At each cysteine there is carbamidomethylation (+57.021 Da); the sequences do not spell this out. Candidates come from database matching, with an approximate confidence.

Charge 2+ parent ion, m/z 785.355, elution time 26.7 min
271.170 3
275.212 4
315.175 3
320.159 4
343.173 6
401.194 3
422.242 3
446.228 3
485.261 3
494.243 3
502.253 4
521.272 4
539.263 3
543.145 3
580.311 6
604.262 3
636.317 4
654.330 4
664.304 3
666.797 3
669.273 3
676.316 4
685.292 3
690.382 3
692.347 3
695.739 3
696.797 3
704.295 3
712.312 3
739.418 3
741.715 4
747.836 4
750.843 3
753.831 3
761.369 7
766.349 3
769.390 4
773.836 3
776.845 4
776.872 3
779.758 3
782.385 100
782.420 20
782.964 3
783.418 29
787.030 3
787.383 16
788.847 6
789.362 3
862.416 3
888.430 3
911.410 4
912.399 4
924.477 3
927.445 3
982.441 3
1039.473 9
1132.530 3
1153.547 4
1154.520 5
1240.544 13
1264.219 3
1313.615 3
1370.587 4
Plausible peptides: {"SLESGGGADSEGTFQK": 0.90}
Molecular formula: C64H100N18O28
Matched intensity: 12%
Bonds covered: 7 of 15
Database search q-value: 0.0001
Neutral mass: 1568.695 Da
Marked peaks: 1240.544 (y13) | 1039.473 (y10) | 580.311 (y5) | 911.410 (y8) | 776.845 (precursor-NH3 2+) | 982.441 (y9) | 422.242 (y3) | 685.292 (y14 2+)

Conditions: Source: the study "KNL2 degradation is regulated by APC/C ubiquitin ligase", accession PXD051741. The material is from Arabidopsis thaliana. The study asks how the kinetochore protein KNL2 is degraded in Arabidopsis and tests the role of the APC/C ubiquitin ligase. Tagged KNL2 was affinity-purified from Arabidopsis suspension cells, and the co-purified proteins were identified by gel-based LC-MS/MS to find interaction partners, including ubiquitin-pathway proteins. Sample details: extract: IgG bead affinity purification, in-gel tryptic digest. Proteins were proteolysed with trypsin. Instrument = maXis.